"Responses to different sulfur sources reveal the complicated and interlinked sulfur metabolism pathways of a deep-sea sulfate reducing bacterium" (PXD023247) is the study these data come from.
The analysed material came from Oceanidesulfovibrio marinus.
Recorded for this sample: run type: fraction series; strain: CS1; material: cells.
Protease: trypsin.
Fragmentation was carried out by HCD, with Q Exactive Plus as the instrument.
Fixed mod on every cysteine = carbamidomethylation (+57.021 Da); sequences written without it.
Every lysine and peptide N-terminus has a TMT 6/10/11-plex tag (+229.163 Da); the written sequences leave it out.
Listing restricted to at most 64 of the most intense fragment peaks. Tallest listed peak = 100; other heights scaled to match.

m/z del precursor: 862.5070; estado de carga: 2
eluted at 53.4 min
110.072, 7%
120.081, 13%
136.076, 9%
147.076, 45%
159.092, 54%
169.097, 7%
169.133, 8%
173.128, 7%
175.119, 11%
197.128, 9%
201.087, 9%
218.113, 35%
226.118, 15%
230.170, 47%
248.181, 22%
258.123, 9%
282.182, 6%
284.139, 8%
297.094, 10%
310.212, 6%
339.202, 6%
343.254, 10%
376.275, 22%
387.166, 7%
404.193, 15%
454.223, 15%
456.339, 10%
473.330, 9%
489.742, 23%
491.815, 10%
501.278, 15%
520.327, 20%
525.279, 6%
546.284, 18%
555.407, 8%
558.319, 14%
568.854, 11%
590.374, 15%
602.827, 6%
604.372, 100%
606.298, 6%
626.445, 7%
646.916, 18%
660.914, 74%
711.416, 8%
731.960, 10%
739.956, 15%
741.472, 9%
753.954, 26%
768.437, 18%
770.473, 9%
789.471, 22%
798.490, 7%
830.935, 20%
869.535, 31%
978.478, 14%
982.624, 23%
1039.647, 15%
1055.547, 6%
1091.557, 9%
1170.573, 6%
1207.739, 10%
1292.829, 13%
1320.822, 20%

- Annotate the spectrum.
  604.372 -> b10^2+, 660.914 -> b11^2+, 159.092 -> imm(W), 230.170 -> intact tag, 147.076 -> y1, 218.113 -> y2, 869.535 -> b6, 753.954 -> b12^2+, 982.624 -> b7, 789.471 -> b13^2+, 520.327 -> b8^2+, 1320.822 -> b11, 1039.647 -> b8, 226.118 -> internal GPA, 404.193 -> y3, 558.319 -> b3, 1292.829 -> a11, 568.854 -> b9^2+, 1207.739 -> b10, 491.815 -> b7^2+, 201.087 -> y2-17, 770.473 -> b5, 258.123 -> internal WA, 387.166 -> y3-17, 169.097 -> internal PA, 339.202 -> internal LGPA, 282.182 -> internal PAL

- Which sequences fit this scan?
    RGDVLVLGPALWAQ	99%

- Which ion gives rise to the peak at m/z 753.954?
  m/z 753.954 corresponds to b12^2+, i.e. the first 12 residues (RGDVLVLGPALW), charge 2+.

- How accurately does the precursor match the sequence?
  m/z calculated: 862.5065. Resulting error: +0.6 ppm.